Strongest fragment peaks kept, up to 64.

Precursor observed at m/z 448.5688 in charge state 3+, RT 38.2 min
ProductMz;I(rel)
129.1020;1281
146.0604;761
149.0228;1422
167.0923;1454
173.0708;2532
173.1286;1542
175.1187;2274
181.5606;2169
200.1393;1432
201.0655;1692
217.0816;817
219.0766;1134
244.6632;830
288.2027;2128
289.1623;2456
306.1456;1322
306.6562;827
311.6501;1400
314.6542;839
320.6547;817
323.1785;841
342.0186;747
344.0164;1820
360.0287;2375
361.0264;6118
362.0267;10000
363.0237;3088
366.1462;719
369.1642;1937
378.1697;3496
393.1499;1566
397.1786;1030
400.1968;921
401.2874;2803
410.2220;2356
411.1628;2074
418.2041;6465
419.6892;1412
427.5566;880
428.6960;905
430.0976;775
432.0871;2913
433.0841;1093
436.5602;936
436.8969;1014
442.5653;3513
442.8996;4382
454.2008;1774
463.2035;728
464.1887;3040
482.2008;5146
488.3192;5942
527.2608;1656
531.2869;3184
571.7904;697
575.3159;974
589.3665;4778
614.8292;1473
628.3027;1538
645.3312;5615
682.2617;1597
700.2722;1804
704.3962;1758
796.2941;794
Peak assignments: 175.1187 is y1 +R | 288.2027 is y2 +I | 401.2874 is y3 +L | 488.3192 is y4 +S | 244.6632 is y4^2 | 589.3665 is y5 +T | 704.3962 is y6 +D | 575.3159 is y10^2 | 323.1785 is b2 +H(+57.02)K | 320.6547 is b5^2 +SET | 378.1697 is b6^2 +D | 428.6960 is b7^2 +T | 311.6501 is b5-18^2 | 369.1642 is b6-18^2 | 419.6892 is b7-18^2 | 463.2035 is b8-18^2 | 167.0923 is a1 | 442.5653 is parent-18^3 | 442.8996 is parent-18^3 13C
Proposed peptide: H(+57.02)KSETDTSLIR - 0.40; alternatively HK(+57.02)SETDTSLIR - 0.25; alternatively (+57.02)-HKSETDTSLIR - 0.25; alternatively another sequence or form - 0.10
The doubt is over which residue is modified.
Precursor neutral mass: 1342.685 Da

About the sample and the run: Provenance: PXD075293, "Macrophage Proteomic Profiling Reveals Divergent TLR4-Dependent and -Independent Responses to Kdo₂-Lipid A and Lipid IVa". Source species: Mus musculus. Sample conditions: strain: immortalized bone-marrow-derived macrophages (iBMDM); material: cells; genotype: wild type; treatment: Pam3CSK4 priming then transfected Kdo2-lipid A (double stimulation); time: 6 h priming then 24 h transfection. Digestion of the proteins employed trypsin. Spectra were acquired by HCD fragmentation; the instrument was LTQ Orbitrap Elite.